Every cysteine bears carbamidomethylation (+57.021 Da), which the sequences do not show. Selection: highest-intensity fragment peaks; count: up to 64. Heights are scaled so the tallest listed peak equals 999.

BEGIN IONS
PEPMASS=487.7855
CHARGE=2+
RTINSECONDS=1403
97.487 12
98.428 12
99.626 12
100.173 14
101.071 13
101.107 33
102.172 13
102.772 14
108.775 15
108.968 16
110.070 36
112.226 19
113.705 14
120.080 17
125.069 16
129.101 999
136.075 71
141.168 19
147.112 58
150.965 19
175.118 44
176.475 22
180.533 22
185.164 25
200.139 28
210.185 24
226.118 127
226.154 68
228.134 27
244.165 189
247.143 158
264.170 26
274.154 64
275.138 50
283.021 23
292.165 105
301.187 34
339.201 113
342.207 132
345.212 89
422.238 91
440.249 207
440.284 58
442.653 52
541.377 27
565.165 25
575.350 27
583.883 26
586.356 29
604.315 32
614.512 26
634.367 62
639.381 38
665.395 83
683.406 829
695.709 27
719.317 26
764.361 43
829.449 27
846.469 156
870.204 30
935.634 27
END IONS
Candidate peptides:
1) KYPQLTPK (confidence 0.99)
Mass error: -3.3 ppm; Explained intensity: 74%; Protein match: Response regulator receiver protein (Fjoh_3526, A5FE22); Residues: 860-867; Protein's organism: Flavobacterium johnsoniae; Order not shown by the fragments: Q4-L5
Peak annotations: 101.071 imm(Q) | 101.107 a1 | 129.101 y1-H2O | 136.075 imm(Y) | 147.112 y1 | 226.118 internal PQ | 226.154 y2-H2O | 244.165 y2 | 264.170 a2 | 274.154 b2-H2O | 275.138 b2-NH3 | 292.165 b2 | 339.201 internal PQL | 342.207 y6^2+ | 345.212 y3 | 440.249 internal PQLT | 440.284 y4-H2O | 586.356 y5 | 665.395 y6-H2O | 683.406 y6 | 829.449 y7-NH3 | 846.469 y7

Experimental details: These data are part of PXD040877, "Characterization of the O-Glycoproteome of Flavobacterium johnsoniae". Sample source (organism): Flavobacterium johnsoniae UW101. The sample: strain: UW101; extract: SDS-PAGE gel bands, trypsin digest. The digestion used trypsin. The instrument was Orbitrap Fusion Lumos.